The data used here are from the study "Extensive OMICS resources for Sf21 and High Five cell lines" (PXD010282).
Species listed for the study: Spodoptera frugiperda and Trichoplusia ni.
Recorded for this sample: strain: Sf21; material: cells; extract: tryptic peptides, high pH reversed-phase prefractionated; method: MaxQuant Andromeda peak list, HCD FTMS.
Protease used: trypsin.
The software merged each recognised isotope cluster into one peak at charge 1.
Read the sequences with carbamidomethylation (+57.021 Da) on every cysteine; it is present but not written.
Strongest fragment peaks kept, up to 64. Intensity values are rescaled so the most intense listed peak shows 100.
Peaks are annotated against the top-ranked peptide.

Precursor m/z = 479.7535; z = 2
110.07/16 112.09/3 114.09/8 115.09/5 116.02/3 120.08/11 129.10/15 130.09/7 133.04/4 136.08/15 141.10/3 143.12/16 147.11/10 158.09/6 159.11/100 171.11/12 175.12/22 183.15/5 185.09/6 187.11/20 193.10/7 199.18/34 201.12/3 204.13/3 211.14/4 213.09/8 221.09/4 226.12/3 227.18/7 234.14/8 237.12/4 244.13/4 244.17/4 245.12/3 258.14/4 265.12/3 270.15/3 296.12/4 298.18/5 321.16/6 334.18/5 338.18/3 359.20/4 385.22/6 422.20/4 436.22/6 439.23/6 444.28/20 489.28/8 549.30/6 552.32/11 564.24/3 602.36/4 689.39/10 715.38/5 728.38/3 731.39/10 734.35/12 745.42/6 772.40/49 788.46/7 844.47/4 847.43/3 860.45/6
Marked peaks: 159.11 a2 | 772.40 y6 | 175.12 y1 | 187.11 b2 | 136.08 immonium Y | 552.32 y4 | 193.10 internal-GY-CO | 158.09 y1-NH3 | 439.23 y3 | 321.16 y2-NH3 | 334.18 internal-GYL | 715.38 y5 | 221.09 internal-GY | 244.13 b3 | 422.20 y3-NH3 | 237.12 internal-TY-CO | 265.12 internal-TY | 338.18 y2 | 112.09 immonium R-NH3 | 226.12 b3-H2O
Possible peptides:
1. SVGYLTYR (confident)
PTMs: none | Elemental formula: C44H67N11O13 | Calculated monoisotopic mass: 957.4920 Da | Mass error: +0.5 ppm | Explained intensity: 46% | Cleavages seen: 6 of 7 | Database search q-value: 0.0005 | Peptide ends: one end was not made by the enzyme